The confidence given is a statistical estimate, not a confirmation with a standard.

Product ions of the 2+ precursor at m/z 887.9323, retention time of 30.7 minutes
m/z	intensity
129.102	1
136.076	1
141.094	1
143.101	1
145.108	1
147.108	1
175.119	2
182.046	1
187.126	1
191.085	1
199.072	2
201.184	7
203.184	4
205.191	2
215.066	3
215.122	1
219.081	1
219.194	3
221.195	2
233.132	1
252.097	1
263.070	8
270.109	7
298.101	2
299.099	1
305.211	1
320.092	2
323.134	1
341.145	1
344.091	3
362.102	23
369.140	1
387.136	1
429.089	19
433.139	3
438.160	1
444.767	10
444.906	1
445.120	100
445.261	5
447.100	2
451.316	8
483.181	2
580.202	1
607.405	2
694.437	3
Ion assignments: 451.316 is y1 | 607.405 is y3 | 694.437 is y4 | 215.066 is b2 | 362.102 is b3 | 433.139 is b4 | 298.101 is b3-CH4SO | 344.091 is b3-H2O | 369.140 is b4-CH4SO | 483.181 is b5-CH4SO | 136.076 is Y immonium | 305.211 is whole tag
Matches:
  [+42.0106]-GDM[+15.9949]ANNSVAYSGVK[+304.2054] [very likely, 90%]
Modifications: acetylation on the N-terminus, oxidation on M3 and an iTRAQ 8-plex tag on K14
Molecular formula: C67[13C]7H119N20[15N]O27S
Monoisotopic mass: 1773.8510 Da
Explained intensity: 21%
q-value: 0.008
From protein: Plasma membrane calcium-transporting ATPase 1 (Atp2b1, P11505)
Residues: 2-15
Neutral mass: 1773.850 Da

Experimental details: The sample derives from Rattus rattus. Conditions of this sample: material: INS-1E insulinoma cells; strain: INS-1E. Enzymatic digestion was performed using trypsin. Instrument = LTQ Orbitrap Velos; fragmentation = HCD.